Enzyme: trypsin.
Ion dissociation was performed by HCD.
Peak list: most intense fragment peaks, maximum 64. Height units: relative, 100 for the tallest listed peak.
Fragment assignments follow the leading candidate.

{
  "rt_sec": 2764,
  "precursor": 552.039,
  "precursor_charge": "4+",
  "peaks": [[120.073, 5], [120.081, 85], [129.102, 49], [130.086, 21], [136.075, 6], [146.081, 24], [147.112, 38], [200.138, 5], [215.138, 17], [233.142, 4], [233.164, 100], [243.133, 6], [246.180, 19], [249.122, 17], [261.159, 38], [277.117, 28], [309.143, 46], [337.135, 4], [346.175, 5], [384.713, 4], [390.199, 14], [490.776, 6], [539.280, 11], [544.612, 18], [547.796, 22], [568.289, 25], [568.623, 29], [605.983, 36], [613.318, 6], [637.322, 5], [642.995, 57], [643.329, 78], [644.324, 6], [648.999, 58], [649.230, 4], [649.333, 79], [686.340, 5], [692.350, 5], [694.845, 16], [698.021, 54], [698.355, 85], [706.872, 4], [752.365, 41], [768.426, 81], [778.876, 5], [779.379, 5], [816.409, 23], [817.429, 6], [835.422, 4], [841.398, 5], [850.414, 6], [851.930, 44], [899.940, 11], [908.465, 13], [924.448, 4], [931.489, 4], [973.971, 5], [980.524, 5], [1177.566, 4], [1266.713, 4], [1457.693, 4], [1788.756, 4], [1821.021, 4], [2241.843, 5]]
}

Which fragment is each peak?
y1+ at 147.112, y2+ at 246.180, y9++ at 490.776, y10++ at 547.796, y11++ at 613.318, y12++ at 694.845, y13++ at 752.365, y14++ at 816.409, y14+++ at 544.612, y15++ at 851.930, y15+++ at 568.289, y16++ at 908.465, y16+++ at 605.983, y17+++ at 648.999, y18+++ at 698.021, b2+ at 261.159, b3+ at 390.199, y1-H2O+ at 129.102, y1-NH3+ at 130.086, y4-NH3++ at 215.138, y10-NH3++ at 539.280, y12-NH3++ at 686.340, a2+ at 233.164, int(AK) at 200.138, int(EL) at 243.133, int(FE-CO) at 249.122, int(FE) at 277.117, F immonium at 120.081, Y immonium at 136.075, y15+++ iso1 at 568.623, y17+++ iso1 at 649.333, y18+++ iso1 at 698.355

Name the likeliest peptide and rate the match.
LFELAKDYMNGTGRYTVVK
Match confidence: 99%

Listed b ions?
b2 and b3.

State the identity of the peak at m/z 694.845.
You are looking at y12++ at m/z 694.845, which corresponds to the last 12 residues (YMNGTGRYTVVK), charge 2+.

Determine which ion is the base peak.
m/z 233.164 is labelled a2+, which refers to the first 2 residues (LF), charge 1+, minus CO.